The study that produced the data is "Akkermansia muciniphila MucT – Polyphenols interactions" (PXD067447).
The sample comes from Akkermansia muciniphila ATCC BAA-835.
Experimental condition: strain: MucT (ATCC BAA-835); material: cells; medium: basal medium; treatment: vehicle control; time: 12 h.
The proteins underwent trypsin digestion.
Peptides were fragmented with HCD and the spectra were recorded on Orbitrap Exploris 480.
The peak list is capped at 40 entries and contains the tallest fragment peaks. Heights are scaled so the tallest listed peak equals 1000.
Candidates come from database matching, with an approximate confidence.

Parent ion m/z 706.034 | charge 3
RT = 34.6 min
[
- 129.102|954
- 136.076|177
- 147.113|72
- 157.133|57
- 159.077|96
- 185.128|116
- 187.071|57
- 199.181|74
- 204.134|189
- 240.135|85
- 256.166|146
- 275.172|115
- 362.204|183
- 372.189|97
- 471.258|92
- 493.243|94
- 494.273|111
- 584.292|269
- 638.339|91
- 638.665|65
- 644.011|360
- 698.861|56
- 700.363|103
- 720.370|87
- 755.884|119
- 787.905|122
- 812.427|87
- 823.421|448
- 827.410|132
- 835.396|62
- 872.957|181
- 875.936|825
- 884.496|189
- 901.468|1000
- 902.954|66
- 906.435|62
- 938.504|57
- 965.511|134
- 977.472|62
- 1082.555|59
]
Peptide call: GEKGVAARLQEAADNLMSAGK
Conf.: almost certain, 99%
Chemical formula: C87H150N28O31S
Theoretical neutral mass: 2115.0743 Da
Intensity explained: 66%
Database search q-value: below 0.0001
Source protein: Fructose-bisphosphate aldolase (Amuc_0721, B2UQ23)
Residues: 317-337
Ion assignments:
ion	m/z
y1-H2O+	129.102
y1+	147.113
a2+	159.077
b2+	187.071
y2+	204.134
y3+	275.172
y4+	362.204
b4+	372.189
b5+	471.258
y5+	493.243
y19+++	644.011
b14++	698.861
precursor-NH3+++	700.363
y7+	720.370
b15++	755.884
y15++	787.905
b16++	812.427
y16++	823.421
y8+	835.396
y17++	872.957
y18++	901.468
y9+	906.435
y19++	965.511
y10+	977.472